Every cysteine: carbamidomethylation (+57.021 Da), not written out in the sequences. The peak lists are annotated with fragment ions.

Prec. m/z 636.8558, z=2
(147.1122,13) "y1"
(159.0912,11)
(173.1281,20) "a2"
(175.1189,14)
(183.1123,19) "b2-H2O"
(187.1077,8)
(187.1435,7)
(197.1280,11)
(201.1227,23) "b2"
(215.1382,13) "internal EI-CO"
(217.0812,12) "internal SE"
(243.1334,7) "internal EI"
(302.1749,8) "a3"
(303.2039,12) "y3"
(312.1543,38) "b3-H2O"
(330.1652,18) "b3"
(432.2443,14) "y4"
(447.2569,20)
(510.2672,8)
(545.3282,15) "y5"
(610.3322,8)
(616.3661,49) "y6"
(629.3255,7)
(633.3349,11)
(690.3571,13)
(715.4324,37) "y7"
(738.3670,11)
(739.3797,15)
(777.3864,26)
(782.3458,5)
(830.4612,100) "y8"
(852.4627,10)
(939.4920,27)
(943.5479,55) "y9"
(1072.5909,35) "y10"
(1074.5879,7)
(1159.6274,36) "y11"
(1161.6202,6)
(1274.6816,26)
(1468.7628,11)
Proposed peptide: LSEIDVALEGVK
How sure: confident
Modified residues: none
Monoisotopic mass: 1271.6973 Da
Intensity explained: 67%
Cleavages seen: 10 of 11
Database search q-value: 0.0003
Protein match: EF-hand domain-containing protein D1 (EFHD1, Q9BUP0)
Species: Homo sapiens

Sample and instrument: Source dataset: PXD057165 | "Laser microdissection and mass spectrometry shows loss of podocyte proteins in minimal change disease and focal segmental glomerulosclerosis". Organism of origin: Homo sapiens. Sample conditions: material: kidney glomeruli (laser-microdissected, FFPE biopsy); clinical group: control (time zero kidney transplant). The enzyme used for digestion was trypsin. The spectra were recorded on Q Exactive.